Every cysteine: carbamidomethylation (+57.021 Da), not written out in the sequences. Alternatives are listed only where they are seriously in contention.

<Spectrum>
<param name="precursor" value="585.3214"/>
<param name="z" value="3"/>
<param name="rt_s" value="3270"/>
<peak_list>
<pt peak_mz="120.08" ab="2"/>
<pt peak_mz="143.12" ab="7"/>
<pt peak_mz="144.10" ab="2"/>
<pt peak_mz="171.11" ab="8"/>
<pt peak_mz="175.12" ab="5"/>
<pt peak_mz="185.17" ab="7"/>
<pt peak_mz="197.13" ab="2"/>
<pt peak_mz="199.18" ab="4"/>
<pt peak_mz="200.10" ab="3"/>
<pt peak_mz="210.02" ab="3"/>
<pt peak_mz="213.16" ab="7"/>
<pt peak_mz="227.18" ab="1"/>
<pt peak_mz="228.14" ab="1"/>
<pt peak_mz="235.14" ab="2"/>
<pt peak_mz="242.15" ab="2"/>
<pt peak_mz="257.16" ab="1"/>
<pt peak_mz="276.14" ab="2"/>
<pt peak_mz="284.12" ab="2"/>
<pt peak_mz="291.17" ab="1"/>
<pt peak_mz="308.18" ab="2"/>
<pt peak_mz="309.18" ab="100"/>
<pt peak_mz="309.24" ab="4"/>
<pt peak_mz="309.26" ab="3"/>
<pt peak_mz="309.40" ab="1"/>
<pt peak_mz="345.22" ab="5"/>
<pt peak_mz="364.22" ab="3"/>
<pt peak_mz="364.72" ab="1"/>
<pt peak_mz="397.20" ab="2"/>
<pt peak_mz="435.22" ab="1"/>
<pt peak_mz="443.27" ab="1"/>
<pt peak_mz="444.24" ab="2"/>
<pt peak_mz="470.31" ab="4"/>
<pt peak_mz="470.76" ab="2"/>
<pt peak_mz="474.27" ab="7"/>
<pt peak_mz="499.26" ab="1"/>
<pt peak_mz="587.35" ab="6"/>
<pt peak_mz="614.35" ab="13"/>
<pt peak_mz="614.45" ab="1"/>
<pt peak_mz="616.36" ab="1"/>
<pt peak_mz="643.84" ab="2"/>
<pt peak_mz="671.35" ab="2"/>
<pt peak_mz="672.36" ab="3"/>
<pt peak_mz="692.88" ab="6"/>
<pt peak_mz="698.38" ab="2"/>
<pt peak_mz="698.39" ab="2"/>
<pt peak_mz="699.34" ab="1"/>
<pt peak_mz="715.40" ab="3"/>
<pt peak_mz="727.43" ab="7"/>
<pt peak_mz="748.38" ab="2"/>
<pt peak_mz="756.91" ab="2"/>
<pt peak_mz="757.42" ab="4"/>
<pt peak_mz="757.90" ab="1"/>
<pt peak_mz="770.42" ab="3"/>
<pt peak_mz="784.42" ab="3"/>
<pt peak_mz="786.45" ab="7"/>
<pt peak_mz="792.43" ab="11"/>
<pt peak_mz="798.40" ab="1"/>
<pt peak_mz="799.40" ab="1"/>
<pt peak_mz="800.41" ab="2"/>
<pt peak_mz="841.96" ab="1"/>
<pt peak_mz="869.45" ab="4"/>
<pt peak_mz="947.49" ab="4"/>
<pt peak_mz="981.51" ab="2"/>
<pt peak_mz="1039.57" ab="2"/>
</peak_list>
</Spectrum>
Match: AVAQVDREVAQLEAVR - confident
Modified residues: none
Chemical formula: C74H128N24O25
Mass error: -3.3 ppm
Matched intensity: 29%
Cleavages seen: 11 of 15
Protein match: Tektin (CHLREDRAFT_24358, A8J8F6)
Organism: Chlamydomonas reinhardtii
Explained peaks: a2 at 143.12; b2 at 171.11; y1 at 175.12; b3 at 242.15; y2-NH3 at 257.16; y3 at 345.22; b8^2+ at 435.22; y8^2+ at 443.27; y4 at 474.27; y5 at 587.35; y12^2+ at 692.88; y6-NH3 at 698.39; y6 at 715.40; y13-NH3^2+ at 748.38; y13^2+ at 756.91; y13^2+ isotope at 757.42; y7 at 786.45; y14^2+ at 792.43; y15^2+ at 841.96; b8 at 869.45; b10 at 1039.57

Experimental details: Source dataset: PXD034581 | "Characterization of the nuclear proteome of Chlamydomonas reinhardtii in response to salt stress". Organism of origin: Chlamydomonas reinhardtii. The sample: strain: CC-503 cw92 mt+; material: cells; extract: nuclear proteins; medium: TAP medium; time: 24 h. The protease used was trypsin. The mass spectrometer used for acquisition was maXis.